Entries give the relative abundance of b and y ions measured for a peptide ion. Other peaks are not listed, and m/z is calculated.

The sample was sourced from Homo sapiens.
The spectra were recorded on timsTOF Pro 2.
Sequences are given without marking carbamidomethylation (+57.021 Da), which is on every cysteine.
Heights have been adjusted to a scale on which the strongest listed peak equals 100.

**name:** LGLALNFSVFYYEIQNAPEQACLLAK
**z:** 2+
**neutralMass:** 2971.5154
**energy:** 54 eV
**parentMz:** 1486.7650
(1630.852,48) b14, (1584.805,33) y14, (1455.762,22) y13, (1388.725,17) b12, (1342.678,17) y12, (1225.662,16) b11, (1214.620,100) y11, (1100.577,33) y10, (1029.540,44) y9, (915.530,16) b9
(816.461,42) b8, (803.444,20) y7, (604.349,36) y5, (582.361,42) b6, (331.234,39) y3

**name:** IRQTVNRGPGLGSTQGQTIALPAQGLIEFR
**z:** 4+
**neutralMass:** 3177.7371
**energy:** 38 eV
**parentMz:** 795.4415
(1327.773,13) y12, (1214.689,24) y11, (1143.652,23) y10, (1075.095,29) b21^2, (1030.568,88) y9, (1018.553,23) b20^2, (933.515,65) y8, (811.940,17) b16^2, (783.429,75) b15^2, (734.420,51) y6
(677.398,39) y5, (625.360,95) b12^2, (572.330,64) y10^2, (515.788,100) y9^2, (434.759,48) b7^2, (322.187,13) y2

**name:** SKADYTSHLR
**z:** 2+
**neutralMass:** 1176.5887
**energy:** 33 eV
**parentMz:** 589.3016
(1090.564,41) y9, (962.469,100) y8, (891.432,45) y7, (776.405,52) y6, (753.341,16) b7, (666.309,17) b6, (613.342,68) y5, (565.262,13) b5, (512.294,34) y4, (425.262,13) y3
(402.198,24) b4, (287.171,30) b3, (216.134,13) b2

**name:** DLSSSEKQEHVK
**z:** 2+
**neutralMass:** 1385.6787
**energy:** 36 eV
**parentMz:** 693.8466
(1158.575,14) y10, (984.511,15) y8, (897.479,44) y7, (875.411,93) b8, (768.436,45) y6, (640.341,100) y5, (316.150,66) b3

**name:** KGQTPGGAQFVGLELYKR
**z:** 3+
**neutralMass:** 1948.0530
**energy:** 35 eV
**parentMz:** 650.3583
(1128.580,10) b12, (1124.646,12) y9, (977.578,53) y8, (972.490,46) b10, (878.509,100) y7, (825.421,88) b9, (821.488,32) y6, (708.404,46) y5, (697.363,59) b8, (626.326,26) b7
(579.361,39) y4, (562.827,12) y9^2, (512.283,12) b5, (489.293,25) y8^2, (466.277,42) y3, (439.758,40) y7^2, (415.230,25) b4, (411.248,44) y6^2, (354.706,48) y5^2, (303.214,82) y2

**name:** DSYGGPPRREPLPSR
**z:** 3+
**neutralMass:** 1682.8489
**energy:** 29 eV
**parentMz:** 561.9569
(698.383,45) y6, (663.333,43) b12^2, (659.871,28) y12^2, (631.360,61) y11^2, (569.341,25) y5, (558.265,30) b10^2, (554.323,100) y9^2, (493.744,20) b9^2

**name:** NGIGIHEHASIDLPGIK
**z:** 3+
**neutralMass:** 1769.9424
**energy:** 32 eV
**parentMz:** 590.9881
(1357.686,21) b13, (1179.637,58) y11, (1050.594,29) y10, (913.535,9) y9, (842.498,44) y8, (800.446,33) y15^2, (755.466,11) y7, (743.904,53) y14^2, (715.394,51) y13^2, (658.852,29) y12^2
(642.382,38) y6, (622.805,46) b12^2, (527.355,32) y5, (457.271,88) y9^2, (414.271,100) y4, (342.177,99) b4, (317.218,9) y3, (285.156,52) b3, (260.197,12) y2

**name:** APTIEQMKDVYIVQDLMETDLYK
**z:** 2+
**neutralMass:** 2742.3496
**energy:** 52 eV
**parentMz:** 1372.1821
(1467.740,16) y12, (1354.656,69) y11, (1255.588,40) y10, (1012.502,71) y8, (899.466,42) b8, (771.371,35) b7, (639.335,55) y5, (538.287,100) y4, (512.271,47) b5, (423.260,35) y3